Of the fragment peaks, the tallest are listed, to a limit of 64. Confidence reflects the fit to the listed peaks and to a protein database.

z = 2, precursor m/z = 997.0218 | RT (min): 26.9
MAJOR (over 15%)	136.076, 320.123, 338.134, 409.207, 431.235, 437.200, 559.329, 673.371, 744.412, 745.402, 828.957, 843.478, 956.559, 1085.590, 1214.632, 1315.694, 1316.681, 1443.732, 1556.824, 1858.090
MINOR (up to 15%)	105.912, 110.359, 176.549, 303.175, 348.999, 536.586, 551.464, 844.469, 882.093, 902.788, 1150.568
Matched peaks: 303.175: y2 +QR, 431.235: y3 +Q, 559.329: y4 +K, 673.371: y5 +N, 744.412: y6 +A, 843.478: y7 +V, 956.559: y8 +L, 1085.590: y9 +E, 1214.632: y10 +E, 1315.694: y11 +T, 1443.732: y12 +Q, 1556.824: y13 +L, 338.134: b3 +SSY, 437.200: b4 +V, 1150.568: b10, 320.123: b3-H2O, 409.207: a4, 136.076: imm. Y
Top hit: SSYVLQTEELVANKQQR (0.99)
Mods: none
Chemical formula: C85H141N25O30
Monoisotopic mass: 1992.0276 Da
Mass error: +0.7 ppm
Share of listed intensity explained: 77%
Backbone bonds with an ion: 13 of 16
Protein match: Semenogelin-1 (SEMG1, P04279)
Order not shown by the fragments: S1-Y3, Q16-R17

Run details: Source species: Homo sapiens. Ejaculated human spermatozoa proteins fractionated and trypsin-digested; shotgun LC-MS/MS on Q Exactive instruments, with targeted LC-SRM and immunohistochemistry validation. Recorded for this sample: material: ejaculated spermatozoa. The fragments were produced by HCD.